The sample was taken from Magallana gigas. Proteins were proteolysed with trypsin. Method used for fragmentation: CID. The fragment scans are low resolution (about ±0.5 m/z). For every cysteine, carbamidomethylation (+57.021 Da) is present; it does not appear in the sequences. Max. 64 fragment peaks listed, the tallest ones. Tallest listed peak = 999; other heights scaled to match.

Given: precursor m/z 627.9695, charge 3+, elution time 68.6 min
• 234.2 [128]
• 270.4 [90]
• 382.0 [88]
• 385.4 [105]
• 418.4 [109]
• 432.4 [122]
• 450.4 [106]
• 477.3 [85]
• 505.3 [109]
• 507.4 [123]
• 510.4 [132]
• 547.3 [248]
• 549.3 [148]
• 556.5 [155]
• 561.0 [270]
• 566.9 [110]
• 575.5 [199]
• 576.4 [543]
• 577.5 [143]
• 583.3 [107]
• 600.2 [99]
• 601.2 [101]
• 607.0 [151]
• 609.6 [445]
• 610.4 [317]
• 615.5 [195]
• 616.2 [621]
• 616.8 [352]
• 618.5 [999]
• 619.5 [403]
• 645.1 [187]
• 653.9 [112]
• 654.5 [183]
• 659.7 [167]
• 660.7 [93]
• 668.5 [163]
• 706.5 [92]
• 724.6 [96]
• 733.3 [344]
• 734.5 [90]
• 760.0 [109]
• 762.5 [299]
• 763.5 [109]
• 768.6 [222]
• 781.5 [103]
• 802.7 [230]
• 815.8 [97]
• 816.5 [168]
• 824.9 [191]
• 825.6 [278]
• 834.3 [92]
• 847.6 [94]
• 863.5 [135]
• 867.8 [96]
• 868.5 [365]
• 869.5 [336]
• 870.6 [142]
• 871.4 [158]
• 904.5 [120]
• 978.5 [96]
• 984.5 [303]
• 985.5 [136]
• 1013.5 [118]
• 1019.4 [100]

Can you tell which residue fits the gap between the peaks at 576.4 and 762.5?
The residue matching the gap of 186.1 is tryptophan (W), residue mass 186.1.

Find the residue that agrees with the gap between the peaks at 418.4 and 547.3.
The match is glutamate (E): gap 128.9, residue mass 129.0.

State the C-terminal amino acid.
Lysine (K).

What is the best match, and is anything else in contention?
KGQYVWTDGNDAEALSK [confident, 99%]

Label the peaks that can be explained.
y2	234.2
b6^2	382.0
y4	418.4
b7^2	432.4
b4	477.3
y10^2	510.4
y5	547.3
y11^2	561.0
b10^2	575.5
b5	576.4
b5 iso1	577.5
y6	618.5
y6 iso1	619.5
y12^2	653.9
b12^2	668.5
y7	733.3
y7 iso1	734.5
b6	762.5
b6 iso1	763.5
b14^2	768.6
b15^2	824.9
y8	847.6
b7	863.5
b16^2	868.5
y9	904.5
b8	978.5
y10	1019.4

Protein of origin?
fumarate hydratase (CGI_10019072, K1QCF5), residues 144 to 160 (shared; other genes: 1).

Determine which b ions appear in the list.
b4, b5, b6, b7, b8, b10, b12, b14, b15 and b16.

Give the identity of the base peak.
Ion: y6. m/z: 618.5. Corresponds to the last 6 residues (AEALSK), charge 1+.

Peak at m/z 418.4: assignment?
The ion at m/z 418.4 is y4, corresponding to the last 4 residues (ALSK), charge 1+.